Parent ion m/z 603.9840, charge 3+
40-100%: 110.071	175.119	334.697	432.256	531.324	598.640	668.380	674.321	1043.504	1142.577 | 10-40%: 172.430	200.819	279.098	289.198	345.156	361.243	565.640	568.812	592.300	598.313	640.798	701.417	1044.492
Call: DRFAPSPTGNVHVGSLR, probable
Modified residues: none
Monoisotopic mass: 1808.9282 Da
Mass error: +1.1 ppm
Matched intensity: 65%
Bond coverage: 7 of 16
Species: Eubacterium maltosivorans
Neutral mass: 1808.930 Da
Marked peaks:
110.071	Imm-H
175.119	y1+
334.697	y6++
432.256	y4+
531.324	y5+
565.640	y16+++
568.812	y11++
598.313	precursor-NH3+++
668.380	y6+
674.321	b6+
1043.504	b10+
1142.577	b11+

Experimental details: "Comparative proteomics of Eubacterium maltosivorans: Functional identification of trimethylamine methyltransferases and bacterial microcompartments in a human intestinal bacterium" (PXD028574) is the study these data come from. Sample from Eubacterium maltosivorans. Eubacterium maltosivorans, a human gut bacterium, was grown on different quaternary amines (carnitine, choline, betaine) and a further condition to identify proteins such as trimethylamine methyltransferases and bacterial microcompartment proteins involved in their degradation. Each condition was done in two biological replicates and analysed by shotgun proteomics. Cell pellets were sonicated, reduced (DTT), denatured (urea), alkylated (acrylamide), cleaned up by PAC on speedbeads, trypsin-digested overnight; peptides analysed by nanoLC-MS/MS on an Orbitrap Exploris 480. Conditions of this sample: material: cells; medium: basal medium with 2.5 g/L peptone and 2.5 g/L yeast extract; time: late exponential phase. Peptides were produced with trypsin as the protease. Instrument = Orbitrap Exploris 480; fragmentation = HCD.